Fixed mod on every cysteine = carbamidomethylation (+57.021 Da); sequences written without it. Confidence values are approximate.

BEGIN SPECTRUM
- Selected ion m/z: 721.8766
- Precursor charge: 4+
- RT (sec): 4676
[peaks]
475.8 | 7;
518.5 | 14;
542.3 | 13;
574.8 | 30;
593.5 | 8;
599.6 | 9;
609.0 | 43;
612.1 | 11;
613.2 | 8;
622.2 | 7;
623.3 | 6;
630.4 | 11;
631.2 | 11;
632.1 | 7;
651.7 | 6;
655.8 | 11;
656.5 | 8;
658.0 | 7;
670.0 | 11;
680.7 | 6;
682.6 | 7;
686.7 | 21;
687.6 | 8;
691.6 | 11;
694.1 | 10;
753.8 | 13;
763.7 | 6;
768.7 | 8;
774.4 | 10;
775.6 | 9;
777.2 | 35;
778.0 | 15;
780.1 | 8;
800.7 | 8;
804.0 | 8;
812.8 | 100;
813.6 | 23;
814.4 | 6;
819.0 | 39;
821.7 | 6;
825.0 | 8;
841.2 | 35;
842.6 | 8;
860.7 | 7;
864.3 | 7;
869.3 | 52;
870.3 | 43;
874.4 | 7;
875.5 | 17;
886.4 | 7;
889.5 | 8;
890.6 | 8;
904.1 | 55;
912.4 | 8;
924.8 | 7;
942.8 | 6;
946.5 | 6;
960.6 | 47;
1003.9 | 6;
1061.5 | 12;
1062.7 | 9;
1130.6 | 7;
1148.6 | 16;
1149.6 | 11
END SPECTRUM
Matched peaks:
ion	m/z
y6	774.4
y7	889.5
y8	946.5
y9	1061.5
y10	1148.6
y10++	574.8
b10++	599.6
b13++	777.2
b13+++	518.5
b14++	812.8
b14+++	542.3
b15++	869.3
b16+++	609.0
b20+++	753.8
y9 isotope	1062.7
y10 isotope	1149.6
Ranking:
* KQEIIKVTEQLIEAISN[+0.9840]GDFESYTK, 0.95
Elemental formula: C128H206N30O45
Calculated mass: 2883.4753 Da
Bonds covered: 9 of 24
Measured neutral mass: 2883.477 Da

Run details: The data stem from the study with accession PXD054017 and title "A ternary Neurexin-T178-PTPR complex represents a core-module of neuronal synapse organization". Species listed for the study: Mus musculus and Rattus norvegicus. Proteolysis was carried out with trypsin. How were the ions fragmented? By CID. Fragment masses are of low resolution, good to about 0.5 m/z.